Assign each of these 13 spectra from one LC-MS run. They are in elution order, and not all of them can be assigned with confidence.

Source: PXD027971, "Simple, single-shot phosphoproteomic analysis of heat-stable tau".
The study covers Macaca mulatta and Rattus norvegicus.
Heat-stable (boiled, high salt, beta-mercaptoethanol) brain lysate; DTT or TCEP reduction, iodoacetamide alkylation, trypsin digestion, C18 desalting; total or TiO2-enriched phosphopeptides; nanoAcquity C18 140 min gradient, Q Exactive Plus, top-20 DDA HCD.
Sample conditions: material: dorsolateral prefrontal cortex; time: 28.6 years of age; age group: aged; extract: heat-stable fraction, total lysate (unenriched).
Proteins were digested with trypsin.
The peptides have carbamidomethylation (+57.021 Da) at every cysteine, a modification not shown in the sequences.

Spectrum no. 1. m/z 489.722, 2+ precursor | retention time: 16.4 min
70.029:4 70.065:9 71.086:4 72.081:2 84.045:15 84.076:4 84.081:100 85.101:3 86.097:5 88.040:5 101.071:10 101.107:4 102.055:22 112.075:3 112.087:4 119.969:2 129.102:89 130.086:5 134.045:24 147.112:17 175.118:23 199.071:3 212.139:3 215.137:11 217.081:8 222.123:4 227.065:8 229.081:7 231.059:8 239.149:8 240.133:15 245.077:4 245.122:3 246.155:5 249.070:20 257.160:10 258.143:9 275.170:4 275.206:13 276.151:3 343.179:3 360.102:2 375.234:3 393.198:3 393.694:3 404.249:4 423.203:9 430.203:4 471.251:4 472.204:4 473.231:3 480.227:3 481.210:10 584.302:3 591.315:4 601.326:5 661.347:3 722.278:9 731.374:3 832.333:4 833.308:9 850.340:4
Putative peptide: KQKTDEDD
How sure: highly likely, 85%
Calculated monoisotopic mass: 977.4302 Da; Precursor neutral mass: 977.429 Da; Residues the ladder does not order: K3-D5
What each peak is:
ion	m/z
y1+	134.045
y2+	249.070
y6+	722.278
y7+	850.340
b2+	257.160
b5+	601.326
b7++	423.203
y2-H2O+	231.059
y3-H2O+	360.102
y7-H2O+	832.333
y7-NH3+	833.308
b2-H2O+	239.149
b2-NH3+	240.133
b5-NH3+	584.302
a1+	101.107
p-NH3++	481.210
internal QKTD	473.231
immonium E-H2O	84.045
immonium K-NH3	84.081
immonium D	88.040
immonium Q	101.071
immonium E	102.055

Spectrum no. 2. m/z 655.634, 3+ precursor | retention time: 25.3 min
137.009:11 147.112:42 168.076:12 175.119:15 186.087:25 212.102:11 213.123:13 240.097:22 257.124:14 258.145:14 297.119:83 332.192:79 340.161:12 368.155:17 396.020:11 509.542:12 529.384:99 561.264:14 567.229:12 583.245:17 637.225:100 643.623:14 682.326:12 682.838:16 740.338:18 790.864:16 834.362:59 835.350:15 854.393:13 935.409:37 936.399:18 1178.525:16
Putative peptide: unassigned
Precursor neutral mass: 1963.880 Da

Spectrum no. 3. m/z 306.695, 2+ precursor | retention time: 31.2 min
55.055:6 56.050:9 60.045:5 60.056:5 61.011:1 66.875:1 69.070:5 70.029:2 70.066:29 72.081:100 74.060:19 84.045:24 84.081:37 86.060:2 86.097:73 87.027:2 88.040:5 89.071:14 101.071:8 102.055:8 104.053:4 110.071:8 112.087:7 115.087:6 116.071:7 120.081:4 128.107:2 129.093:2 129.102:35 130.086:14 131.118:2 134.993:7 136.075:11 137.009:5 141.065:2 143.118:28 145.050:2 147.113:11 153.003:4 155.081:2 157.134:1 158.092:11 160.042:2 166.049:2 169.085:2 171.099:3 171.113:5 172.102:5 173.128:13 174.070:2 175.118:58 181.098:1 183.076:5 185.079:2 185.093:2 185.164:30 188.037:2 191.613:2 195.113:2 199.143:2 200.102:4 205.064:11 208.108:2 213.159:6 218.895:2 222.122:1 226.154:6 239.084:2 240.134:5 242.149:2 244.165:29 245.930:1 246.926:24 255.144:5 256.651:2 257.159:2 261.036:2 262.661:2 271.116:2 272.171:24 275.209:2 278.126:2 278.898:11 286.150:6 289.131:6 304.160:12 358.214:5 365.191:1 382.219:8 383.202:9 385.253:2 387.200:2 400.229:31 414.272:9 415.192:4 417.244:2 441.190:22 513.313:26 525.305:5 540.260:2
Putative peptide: not identified
Precursor neutral mass: 611.375 Da

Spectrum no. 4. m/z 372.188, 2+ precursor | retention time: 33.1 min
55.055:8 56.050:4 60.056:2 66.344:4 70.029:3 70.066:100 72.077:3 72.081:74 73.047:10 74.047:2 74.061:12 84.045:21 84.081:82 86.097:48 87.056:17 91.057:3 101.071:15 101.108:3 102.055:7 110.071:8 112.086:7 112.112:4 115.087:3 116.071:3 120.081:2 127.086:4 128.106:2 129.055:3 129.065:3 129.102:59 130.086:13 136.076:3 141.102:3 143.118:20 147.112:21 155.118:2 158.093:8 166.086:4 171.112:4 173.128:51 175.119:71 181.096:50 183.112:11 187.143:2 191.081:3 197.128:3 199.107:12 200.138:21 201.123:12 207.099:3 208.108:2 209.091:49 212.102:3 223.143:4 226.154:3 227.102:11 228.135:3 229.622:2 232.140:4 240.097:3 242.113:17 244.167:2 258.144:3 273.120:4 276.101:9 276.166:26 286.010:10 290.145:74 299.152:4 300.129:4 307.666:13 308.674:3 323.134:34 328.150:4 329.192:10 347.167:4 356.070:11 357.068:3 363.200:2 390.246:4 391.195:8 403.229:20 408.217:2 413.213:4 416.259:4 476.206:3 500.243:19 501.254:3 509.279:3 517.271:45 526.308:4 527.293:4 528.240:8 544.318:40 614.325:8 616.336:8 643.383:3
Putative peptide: unassigned
Precursor neutral mass: 742.361 Da

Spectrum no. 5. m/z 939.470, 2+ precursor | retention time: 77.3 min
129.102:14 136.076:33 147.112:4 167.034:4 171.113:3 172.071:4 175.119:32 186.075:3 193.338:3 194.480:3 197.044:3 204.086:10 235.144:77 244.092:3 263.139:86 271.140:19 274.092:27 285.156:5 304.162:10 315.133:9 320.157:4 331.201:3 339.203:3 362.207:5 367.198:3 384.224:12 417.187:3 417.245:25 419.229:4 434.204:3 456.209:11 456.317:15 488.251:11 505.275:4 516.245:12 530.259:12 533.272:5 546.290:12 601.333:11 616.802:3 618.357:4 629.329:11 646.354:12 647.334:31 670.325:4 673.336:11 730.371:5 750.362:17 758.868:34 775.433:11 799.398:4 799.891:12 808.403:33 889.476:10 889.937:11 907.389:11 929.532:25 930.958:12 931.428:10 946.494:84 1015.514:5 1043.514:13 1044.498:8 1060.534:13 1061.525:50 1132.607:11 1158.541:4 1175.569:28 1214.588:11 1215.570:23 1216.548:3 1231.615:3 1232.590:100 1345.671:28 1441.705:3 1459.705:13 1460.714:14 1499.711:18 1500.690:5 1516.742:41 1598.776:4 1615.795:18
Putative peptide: no confident match
Precursor neutral mass: 1876.925 Da

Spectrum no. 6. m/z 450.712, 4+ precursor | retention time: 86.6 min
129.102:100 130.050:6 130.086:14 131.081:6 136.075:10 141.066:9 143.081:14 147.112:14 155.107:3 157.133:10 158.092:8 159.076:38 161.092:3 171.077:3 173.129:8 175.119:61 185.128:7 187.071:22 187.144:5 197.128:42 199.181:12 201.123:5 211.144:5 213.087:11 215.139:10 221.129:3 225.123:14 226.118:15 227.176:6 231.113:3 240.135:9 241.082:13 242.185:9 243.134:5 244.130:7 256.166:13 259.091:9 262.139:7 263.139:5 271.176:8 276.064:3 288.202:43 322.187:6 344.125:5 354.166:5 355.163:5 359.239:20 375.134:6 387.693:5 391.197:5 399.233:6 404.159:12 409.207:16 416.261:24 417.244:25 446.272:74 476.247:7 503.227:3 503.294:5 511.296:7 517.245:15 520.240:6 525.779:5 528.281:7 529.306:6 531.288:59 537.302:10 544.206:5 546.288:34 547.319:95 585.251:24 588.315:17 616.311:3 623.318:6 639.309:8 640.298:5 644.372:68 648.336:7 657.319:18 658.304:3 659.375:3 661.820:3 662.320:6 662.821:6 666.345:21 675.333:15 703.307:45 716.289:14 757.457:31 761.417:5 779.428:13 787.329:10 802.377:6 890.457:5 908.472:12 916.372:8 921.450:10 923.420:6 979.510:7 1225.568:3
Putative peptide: MSDKPDM[Oxidation]AEIEKFDK
How sure: about even, 50%
Other contenders: M[Oxidation]SDKPDMAEIEKFDK, about even, 40%
The site of the modification is ambiguous.
Precursor neutral mass: 1798.819 Da
What each peak is, taking the likeliest candidate:
ion	m/z
y1+	147.112
y2+	262.139
y3+	409.207
y4+	537.302
y5+	666.345
y6+	779.428
y7+	908.472
y8+	979.510
y1-H2O+	129.102
y1-NH3+	130.086
y2-H2O+	244.130
y3-H2O+	391.197
y5-H2O+	648.336
y6-H2O+	761.417
y7-H2O+	890.457

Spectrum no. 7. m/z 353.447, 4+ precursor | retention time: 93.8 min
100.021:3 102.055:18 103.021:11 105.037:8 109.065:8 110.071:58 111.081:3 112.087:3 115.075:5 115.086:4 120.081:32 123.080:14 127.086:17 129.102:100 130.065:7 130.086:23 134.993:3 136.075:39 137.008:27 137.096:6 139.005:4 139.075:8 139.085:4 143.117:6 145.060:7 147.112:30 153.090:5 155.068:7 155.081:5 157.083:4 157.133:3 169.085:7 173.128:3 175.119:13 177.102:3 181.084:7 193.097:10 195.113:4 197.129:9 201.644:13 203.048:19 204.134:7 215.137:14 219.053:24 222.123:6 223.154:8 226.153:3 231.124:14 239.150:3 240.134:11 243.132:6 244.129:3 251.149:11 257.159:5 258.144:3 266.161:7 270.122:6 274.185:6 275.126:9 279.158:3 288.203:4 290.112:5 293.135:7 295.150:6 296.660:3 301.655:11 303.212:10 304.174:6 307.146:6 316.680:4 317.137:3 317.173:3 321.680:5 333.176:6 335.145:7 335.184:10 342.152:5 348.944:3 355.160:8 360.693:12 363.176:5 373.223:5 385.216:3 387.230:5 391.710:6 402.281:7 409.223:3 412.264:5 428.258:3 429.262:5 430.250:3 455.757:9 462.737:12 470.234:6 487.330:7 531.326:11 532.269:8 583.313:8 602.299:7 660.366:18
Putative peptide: unassigned
Precursor neutral mass: 1409.759 Da

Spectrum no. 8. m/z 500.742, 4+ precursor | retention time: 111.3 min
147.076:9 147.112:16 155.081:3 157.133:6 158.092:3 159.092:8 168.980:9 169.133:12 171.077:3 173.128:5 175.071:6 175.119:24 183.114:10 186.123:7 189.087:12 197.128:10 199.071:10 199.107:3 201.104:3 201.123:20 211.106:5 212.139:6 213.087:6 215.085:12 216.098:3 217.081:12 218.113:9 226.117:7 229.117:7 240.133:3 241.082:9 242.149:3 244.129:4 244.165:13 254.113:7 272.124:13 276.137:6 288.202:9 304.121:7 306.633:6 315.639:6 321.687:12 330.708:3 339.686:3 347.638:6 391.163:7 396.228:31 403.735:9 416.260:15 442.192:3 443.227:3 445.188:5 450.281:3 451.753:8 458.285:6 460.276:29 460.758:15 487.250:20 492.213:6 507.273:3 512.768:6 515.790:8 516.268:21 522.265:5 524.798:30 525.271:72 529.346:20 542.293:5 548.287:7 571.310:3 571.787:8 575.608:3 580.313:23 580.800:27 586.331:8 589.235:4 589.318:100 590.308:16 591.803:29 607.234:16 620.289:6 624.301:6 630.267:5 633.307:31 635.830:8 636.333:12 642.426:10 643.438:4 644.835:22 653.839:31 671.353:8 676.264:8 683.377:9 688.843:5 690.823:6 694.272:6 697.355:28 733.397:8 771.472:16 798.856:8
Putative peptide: none found
Precursor neutral mass: 1998.939 Da

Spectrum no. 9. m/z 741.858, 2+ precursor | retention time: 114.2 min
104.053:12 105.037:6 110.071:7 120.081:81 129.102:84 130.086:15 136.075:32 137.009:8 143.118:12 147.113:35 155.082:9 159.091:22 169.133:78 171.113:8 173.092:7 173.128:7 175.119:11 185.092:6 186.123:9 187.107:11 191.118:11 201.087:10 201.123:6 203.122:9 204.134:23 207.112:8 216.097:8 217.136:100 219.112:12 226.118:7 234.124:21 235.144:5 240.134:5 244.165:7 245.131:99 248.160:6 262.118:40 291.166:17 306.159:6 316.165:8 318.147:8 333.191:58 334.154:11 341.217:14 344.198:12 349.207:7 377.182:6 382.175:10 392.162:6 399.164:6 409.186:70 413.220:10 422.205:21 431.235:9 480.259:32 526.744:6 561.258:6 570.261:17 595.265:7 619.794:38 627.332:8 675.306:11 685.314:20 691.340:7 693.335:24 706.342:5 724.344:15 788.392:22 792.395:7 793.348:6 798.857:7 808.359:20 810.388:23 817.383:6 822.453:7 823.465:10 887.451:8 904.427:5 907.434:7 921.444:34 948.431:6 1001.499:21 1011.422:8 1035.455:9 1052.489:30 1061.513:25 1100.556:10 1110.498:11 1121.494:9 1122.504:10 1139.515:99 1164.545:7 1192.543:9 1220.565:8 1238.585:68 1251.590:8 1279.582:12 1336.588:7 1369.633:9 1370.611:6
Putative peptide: LMVSMLDRDMSGK
How sure: almost certain, 99%
Calculated monoisotopic mass: 1481.7040 Da; Precursor neutral mass: 1481.701 Da; Residues the ladder does not order: R8-D9
What each peak is:
ion	m/z
y1+	147.113
y2+	204.134
y3+	291.166
y4+	422.205
y6+	693.335
y7+	808.359
y8+	921.444
y9+	1052.489
y9++	526.744
y10+	1139.515
y10++	570.261
y11+	1238.585
y11++	619.794
y12+	1369.633
y12++	685.314
b2+	245.131
b3+	344.198
b4+	431.235
b9+	1061.513
b10+	1192.543
b11+	1279.582
b12+	1336.588
y1-H2O+	129.102
y1-NH3+	130.086
y2-H2O+	186.123
y2-NH3+	187.107
y8-NH3+	904.427
y9-NH3+	1035.455
y10-H2O+	1121.494
y10-NH3+	1122.504
y10-H2O++	561.258
y11-H2O+	1220.565
b4-H2O+	413.220
a2+	217.136
a11+	1251.590
internal MVS	318.147
immonium M	104.053

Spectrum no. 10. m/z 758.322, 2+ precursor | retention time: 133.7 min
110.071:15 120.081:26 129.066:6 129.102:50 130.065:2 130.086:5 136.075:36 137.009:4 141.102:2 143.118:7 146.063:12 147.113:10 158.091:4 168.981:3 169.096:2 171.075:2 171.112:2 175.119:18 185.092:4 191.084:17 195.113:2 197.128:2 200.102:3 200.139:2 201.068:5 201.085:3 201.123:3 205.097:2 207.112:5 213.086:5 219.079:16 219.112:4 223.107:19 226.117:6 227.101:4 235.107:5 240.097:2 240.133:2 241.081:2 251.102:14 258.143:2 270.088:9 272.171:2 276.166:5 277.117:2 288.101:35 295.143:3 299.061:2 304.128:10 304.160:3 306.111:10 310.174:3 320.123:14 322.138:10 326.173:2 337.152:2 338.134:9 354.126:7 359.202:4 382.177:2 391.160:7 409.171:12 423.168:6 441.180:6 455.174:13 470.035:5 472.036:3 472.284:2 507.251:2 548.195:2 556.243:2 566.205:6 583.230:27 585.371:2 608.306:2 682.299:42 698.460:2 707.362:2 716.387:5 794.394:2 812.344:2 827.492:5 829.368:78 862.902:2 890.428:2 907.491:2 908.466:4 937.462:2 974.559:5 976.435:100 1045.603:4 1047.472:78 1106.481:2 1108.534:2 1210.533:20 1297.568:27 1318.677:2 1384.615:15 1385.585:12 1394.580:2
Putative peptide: unknown
Precursor neutral mass: 1514.629 Da

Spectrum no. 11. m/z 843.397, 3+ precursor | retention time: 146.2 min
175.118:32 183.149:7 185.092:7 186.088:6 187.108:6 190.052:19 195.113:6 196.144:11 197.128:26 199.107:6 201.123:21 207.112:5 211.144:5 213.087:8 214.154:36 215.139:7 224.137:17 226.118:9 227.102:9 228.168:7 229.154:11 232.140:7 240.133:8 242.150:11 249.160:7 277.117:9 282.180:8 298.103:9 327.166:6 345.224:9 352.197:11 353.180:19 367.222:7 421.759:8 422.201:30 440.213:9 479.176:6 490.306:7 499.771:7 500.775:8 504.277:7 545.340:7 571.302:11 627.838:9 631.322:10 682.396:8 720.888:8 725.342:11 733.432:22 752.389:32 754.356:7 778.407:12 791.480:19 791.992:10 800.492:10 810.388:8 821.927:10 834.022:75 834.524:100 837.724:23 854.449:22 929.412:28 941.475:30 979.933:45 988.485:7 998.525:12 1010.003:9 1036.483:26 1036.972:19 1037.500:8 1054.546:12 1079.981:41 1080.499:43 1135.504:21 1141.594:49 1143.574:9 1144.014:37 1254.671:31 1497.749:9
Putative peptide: none found
Precursor neutral mass: 2527.169 Da

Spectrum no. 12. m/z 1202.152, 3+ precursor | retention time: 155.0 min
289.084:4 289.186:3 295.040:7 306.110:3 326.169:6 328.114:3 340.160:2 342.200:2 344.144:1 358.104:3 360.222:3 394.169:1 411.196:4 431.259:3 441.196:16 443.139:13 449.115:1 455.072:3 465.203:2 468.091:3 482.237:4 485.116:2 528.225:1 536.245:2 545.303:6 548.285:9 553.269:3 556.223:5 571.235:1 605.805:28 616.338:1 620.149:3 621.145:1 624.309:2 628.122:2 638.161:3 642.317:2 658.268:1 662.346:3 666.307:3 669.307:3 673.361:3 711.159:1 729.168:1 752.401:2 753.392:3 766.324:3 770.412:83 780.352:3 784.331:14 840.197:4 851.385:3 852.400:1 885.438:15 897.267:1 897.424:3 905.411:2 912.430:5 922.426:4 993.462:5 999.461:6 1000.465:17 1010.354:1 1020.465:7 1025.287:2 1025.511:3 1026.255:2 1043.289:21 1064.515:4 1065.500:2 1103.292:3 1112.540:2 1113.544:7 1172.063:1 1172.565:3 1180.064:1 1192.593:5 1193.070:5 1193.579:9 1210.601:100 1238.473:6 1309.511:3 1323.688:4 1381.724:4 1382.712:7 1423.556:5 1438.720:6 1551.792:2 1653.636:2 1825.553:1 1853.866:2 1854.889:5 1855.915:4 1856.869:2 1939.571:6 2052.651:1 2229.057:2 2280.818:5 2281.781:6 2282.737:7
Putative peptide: not identified
Precursor neutral mass: 3603.434 Da

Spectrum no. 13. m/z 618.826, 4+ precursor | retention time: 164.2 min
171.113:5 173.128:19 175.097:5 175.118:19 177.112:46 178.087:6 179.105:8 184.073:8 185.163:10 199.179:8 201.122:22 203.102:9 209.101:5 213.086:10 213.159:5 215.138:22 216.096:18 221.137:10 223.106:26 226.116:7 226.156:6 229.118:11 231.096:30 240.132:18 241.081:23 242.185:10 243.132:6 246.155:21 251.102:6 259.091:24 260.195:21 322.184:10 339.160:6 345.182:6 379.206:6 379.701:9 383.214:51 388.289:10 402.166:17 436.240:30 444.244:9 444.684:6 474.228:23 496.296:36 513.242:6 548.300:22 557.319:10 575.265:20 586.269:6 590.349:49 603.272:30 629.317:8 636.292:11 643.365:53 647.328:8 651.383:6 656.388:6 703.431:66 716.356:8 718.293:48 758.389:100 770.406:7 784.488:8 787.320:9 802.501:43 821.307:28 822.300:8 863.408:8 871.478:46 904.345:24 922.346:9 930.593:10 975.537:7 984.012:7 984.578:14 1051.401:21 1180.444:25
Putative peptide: VTSEDLILIGNELDLACGDRIR
How sure: about even, 40%
Precursor neutral mass: 2471.275 Da
What each peak is:
ion	m/z
y1+	175.118
y12++	716.356
b2+	201.122
b7+	758.389
b8+	871.478
b9+	984.578
a2+	173.128